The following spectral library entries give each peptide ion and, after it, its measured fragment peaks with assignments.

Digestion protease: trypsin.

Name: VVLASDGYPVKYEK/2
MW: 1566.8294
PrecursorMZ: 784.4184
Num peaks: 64
255.1512 1
258.1418 4 y(2)-H2O+
270.1784 1
276.1516 2 y(2)+
312.2225 14
312.2321 6 b(3)+
313.2164 2
325.2177 3 internal PVK
327.2339 2
329.2097 1
353.2151 2
353.2249 1
355.2621 2
357.2133 1
371.2282 1 internal VLAS
383.2595 8 b(4)+
387.1808 2
390.1954 1
392.1360 2
396.1547 2
403.1834 2
423.1423 1
439.2125 7 y(3)+
452.2801 2 b(5)-H2O+
454.2262 1
470.2886 2 b(5)+
488.2750 2
489.2826 2
494.1846 4
532.2307 1
557.3309 1
559.8147 1
561.2634 1
567.3089 12 y(4)+
574.7158 1
579.2701 2
586.3245 2
593.2515 1
593.2966 4 y(10)++
619.8077 1 y(11)-H2O++
642.3410 2 b(7)+
666.3668 2 y(5)+
676.3477 2 y(12)-H2O++
676.8433 2 y(12)-NH3++
706.8200 1
708.3632 2
711.8565 1
732.3874 1
763.4301 26 y(6)+
775.4102 2 parent-H2O++
803.3958 1
805.4006 6 b(8)+
926.4991 4 y(7)+
983.5114 11 y(8)+
1039.4769 2
1098.5367 5 y(9)+
1185.5430 2
1185.6123 3
1186.5796 13
1256.6155 16 y(11)+
1369.6880 52 y(12)+
1371.7130 1
1468.7567 7 y(13)+
1567.8278 100 parent+
ID confidence: 99%

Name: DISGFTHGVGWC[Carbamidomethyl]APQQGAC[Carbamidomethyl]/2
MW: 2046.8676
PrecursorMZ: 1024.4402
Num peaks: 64
316.1436 3
332.1903 3
336.1601 4
413.1783 3
428.1327 3
435.1638 3 y(4)+
436.1763 3
465.2105 3
534.2647 4
562.2552 3
563.2211 4 y(5)+
565.2172 3
589.2583 3
638.3100 4
644.2476 8
660.2717 100 y(6)+
660.3228 3
665.3792 3
706.3397 4
731.3065 12 y(7)+
733.3309 6
734.3148 4 b(14)-H2O++
769.4188 4
807.2869 5
821.8679 4
838.8918 4
866.8654 3 y(16)++
867.8597 3
871.9131 3
891.3494 7 y(8)+
891.3890 3 b(17)-NH3++
894.3435 6
904.9709 3
913.4356 3
914.4398 16 b(9)+
921.9350 3
926.4117 3 b(18)-H2O++
934.3912 4
935.9097 5
936.4596 5
936.9145 7
950.4086 3
954.1213 3
960.4382 3
974.4601 4
1002.9392 4
1007.4371 5
1015.4343 7 parent-H2O++
1016.3975 5
1026.4421 32
1027.4086 5
1084.5958 4
1157.5475 11 b(11)+
1180.4994 3
1290.5190 3 y(12)+
1408.5840 4
1486.6377 4
1798.7977 19 b(17)+
1819.7676 16 y(17)+
1869.8467 24 b(18)+
2047.8669 100 parent+
2047.9618 32
2047.9839 19
2051.0757 13
ID confidence: 99%

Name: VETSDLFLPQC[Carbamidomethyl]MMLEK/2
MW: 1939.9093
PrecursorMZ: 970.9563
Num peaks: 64
301.1540 3
316.1453 10
330.1610 10 b(3)+
389.2355 10 y(3)+
389.2504 3
399.1798 6 b(4)-H2O+
415.1396 2
416.2740 3
417.1947 3 b(4)+
423.1097 3
435.1506 2
473.2280 3
514.2066 8 b(5)-H2O+
518.2604 3
520.2736 5 y(4)+
532.2194 24 b(5)+
536.2728 2
546.2278 7
547.2485 2
564.2618 14
588.3251 4
617.3089 12 a(6)+
627.2921 7 b(6)-H2O+
629.3005 6
634.2596 2
645.3036 44 b(6)+
650.3405 3
651.3104 5 y(5)+
657.2870 6
672.3466 3
675.2888 3
675.3722 7
677.3442 9
688.3271 2
705.3474 3 y(11)++
734.3620 3
747.3531 7
748.3538 7
757.3426 4
758.3910 5
764.3755 6 a(7)+
774.3593 15 b(7)-H2O+
776.4156 8
792.3733 50 b(7)+
792.6088 2
806.3963 7 y(13)++
811.3505 8 y(6)+
833.8766 3
877.4637 4 a(8)+
879.4182 3
887.4407 17 b(8)-H2O+
905.4606 66 b(8)+
921.4329 4 y(15)++
925.9630 3
972.9452 3
1036.4587 92 y(8)+
1149.5427 22 y(9)+
1280.6412 3
1296.6105 9 y(10)+
1385.6046 9
1611.7505 10 y(13)+
1712.7959 25 y(14)+
1922.8916 16
1940.9094 100 parent+
ID confidence: 99%